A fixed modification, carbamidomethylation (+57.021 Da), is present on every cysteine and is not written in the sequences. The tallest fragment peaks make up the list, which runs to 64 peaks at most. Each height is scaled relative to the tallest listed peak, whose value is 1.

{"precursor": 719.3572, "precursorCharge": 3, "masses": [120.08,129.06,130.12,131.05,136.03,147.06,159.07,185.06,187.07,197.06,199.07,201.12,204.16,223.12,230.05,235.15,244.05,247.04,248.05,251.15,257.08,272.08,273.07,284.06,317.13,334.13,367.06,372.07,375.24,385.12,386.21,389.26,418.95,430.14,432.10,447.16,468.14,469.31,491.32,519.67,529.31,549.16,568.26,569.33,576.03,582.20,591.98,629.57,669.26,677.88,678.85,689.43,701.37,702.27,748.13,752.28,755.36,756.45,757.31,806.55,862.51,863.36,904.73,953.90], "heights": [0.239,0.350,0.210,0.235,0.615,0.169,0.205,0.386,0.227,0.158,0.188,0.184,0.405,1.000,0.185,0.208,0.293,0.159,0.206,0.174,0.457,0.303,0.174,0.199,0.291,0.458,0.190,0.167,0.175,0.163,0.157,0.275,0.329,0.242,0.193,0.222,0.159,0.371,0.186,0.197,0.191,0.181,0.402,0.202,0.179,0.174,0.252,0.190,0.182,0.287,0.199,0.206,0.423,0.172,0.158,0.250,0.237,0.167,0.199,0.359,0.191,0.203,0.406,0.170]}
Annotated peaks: {"147.06": "y1", "204.16": "y2", "317.13": "y3", "159.07": "y3++", "430.14": "y4", "529.31": "y5", "755.36": "y7", "629.57": "y11++", "677.88": "y12++", "757.31": "y14++", "806.55": "y15++", "953.90": "y17++", "251.15": "b2", "432.10": "b3", "129.06": "y1-H2O", "187.07": "y2-NH3", "904.73": "y17-H3PO4++", "334.13": "b3-H3PO4", "447.16": "b4-H3PO4", "223.12": "a2", "701.37": "b12++ or b6", "136.03": "Imm-Y"}
Putative peptide: SYT[+79.9663]LVGTPHYMAPEVILGK
Chance of being right: 0.90
Also possible: -
Modifications: phosphorylation on T3
Formula: C96H151N22O30PS
Theoretical neutral mass: 2155.0425 Da
Precursor error: +3.4 ppm
Explained intensity: 43%
Cleavages seen: 12 of 18
Source protein: cGMP-dependent protein kinase (PKG, A0A509AKL0)
Species: Plasmodium berghei
Precursor neutral mass: 2155.050 Da

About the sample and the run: The biological source of the sample is Plasmodium berghei anka. Experimental condition: strain: ANKA. Fragment tolerance: 0.5 m/z.